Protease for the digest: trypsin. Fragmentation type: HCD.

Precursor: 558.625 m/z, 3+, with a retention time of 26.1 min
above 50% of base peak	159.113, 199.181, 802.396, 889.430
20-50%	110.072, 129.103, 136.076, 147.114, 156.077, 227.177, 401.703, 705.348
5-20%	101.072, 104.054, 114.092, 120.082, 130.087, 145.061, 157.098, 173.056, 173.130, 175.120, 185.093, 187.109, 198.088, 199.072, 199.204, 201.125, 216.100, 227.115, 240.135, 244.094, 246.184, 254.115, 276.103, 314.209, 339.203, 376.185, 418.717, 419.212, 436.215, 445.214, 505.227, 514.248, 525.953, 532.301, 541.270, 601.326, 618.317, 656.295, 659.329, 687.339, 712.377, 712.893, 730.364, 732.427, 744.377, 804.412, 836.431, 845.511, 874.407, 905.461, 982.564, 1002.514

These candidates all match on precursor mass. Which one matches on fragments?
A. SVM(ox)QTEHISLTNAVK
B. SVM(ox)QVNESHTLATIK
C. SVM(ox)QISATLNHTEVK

SVM(ox)QTEHISLTNAVK, choice A. Matches (b and y ions) = 9 for A, 3 for B and 4 for C.

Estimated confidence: almost certain
Fragment assignments: 101.072 (imm(Q)), 104.054 (imm(M)), 110.072 (imm(H)), 129.103 (y1-H2O), 130.087 (y1-NH3), 147.114 (y1), 159.113 (y3²⁺), 187.109 (b2), 246.184 (y2), 532.301 (y5), 732.427 (y7), 744.377 (y13²⁺), 845.511 (y8), 982.564 (y9)
Probably mixed in: LLSPSIENDK (2+, m/z 558.30): 227.177 (b2), 314.209 (b3), 376.185 (y3), 505.227 (y4), 705.348 (y6), 802.396 (y7), 889.430 (y8), 1002.514 (y9)